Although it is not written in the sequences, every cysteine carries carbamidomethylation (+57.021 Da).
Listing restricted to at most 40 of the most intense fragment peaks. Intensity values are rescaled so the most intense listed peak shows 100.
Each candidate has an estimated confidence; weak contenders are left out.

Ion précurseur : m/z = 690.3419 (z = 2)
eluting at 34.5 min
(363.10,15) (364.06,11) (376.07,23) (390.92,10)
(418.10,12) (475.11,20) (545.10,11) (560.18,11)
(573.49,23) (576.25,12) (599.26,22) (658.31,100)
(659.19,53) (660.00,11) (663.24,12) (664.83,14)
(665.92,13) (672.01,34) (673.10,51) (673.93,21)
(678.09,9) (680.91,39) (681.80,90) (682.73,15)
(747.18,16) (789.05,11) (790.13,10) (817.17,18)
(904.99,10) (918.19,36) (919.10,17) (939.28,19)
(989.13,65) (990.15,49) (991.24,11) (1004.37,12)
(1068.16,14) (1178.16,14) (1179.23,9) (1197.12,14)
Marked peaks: 376.07 -> y3 +NDK, 475.11 -> y4 +V, 817.17 -> y7 +DQV, 918.19 -> y8 +T, 989.13 -> y9 +A, 390.92 -> b4, 678.09 -> b7 +ATD, 1004.37 -> b10 +QVV, 545.10 -> b6-H2O, 789.05 -> b8-NH3, 363.10 -> a4, 680.91 -> parent-H2O++, 919.10 -> y8 iso1, 990.15 -> y9 iso1
Match: FSGVATDQVVNDK 0.99
Modified residues: none; Chemical formula: C59H94N16O22; Error: -2.6 ppm; Explained intensity: 35%; Bonds covered: 6 of 12; Order not shown by the fragments: F1-V4, Q8-V9, N11-K13

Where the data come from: Untargeted LC-MS runs of samples labelled Opuntia (prickly pear cactus), in two groups coded E and EndoR that were acquired on different occasions. Peptides were generated by digestion with trypsin. Precursor fragmentation: CID. Low-resolution MS/MS; allow 0.5 m/z on fragment masses.